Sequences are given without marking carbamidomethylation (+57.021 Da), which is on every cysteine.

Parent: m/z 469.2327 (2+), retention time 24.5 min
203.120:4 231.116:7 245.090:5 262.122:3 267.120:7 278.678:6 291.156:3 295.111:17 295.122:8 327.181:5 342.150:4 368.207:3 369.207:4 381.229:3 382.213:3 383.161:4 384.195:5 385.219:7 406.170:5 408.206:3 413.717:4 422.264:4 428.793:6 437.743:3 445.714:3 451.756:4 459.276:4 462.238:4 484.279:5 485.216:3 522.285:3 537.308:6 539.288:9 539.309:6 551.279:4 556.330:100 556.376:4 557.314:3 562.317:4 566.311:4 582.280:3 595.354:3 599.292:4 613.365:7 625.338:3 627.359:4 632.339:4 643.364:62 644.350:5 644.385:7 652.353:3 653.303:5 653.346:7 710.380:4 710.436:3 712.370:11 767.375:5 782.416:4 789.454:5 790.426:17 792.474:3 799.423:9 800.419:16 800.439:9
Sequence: M[+15.9949]FSPGNLR [firm, 99%]
Mass error: +2.2 ppm; Cleavages seen: 4 of 7
Fragment annotation: 459.276 (y4), 556.330 (y5), 643.364 (y6), 790.426 (y7), 539.309 (y5-NH3), 231.116 (b2-CH4SO), 267.120 (a2), 382.213 (internal PGNL)

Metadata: The biological material was derived from Arabidopsis thaliana. Sample details: material: seedlings; time: 10 days; extract: anti-GFP immunoprecipitation. Enzymatic digestion was performed using trypsin. The instrument was timsTOF Pro, and the fragmentation method was CID.